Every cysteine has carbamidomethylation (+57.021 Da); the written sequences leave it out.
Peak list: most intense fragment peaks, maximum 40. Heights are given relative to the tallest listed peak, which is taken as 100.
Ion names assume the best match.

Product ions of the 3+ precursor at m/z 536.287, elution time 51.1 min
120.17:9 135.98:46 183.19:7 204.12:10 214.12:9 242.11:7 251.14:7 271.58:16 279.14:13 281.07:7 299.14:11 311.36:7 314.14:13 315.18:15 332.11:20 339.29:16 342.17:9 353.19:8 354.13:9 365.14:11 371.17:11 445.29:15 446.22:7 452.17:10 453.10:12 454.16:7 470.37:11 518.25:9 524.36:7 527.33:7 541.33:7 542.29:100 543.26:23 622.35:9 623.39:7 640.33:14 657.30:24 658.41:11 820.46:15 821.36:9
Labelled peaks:
| m/z | ion |
|---|---|
| 542.29 | y5 |
| 135.98 | immonium Y |
| 657.30 | y6 |
| 543.26 | y5 13C |
| 332.11 | y3 |
| 315.18 | y3-NH3 |
| 820.46 | y7 |
| 445.29 | y4 |
| 640.33 | b6 |
| 314.14 | y3-H2O |
| 371.17 | b3 |
| 470.37 | b4 |
| 658.41 | y6 13C |
| 452.17 | b4-H2O |
| 204.12 | y2 |
| 120.17 | immonium F |
| 354.13 | b3-NH3 |
| 622.35 | b6-H2O |
| 214.12 | a2 |
| 821.36 | y7 13C |
| 353.19 | b3-H2O |
| 242.11 | b2 |
Assignment: QIEVLGFYDPLQGK
Probability: 99%
Formula: C75H115N17O22
Calculated mass: 1605.8403 Da
Share of listed intensity explained: 71%
Residues whose order the peaks leave open: Q1-I2, L5-G6, G13-K14

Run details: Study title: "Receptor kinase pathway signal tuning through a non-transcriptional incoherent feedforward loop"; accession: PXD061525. The sample was obtained from Arabidopsis thaliana. Protease for the digest: trypsin. Mass spectrometer: Orbitrap Fusion. Fragment tolerance: 0.5 m/z.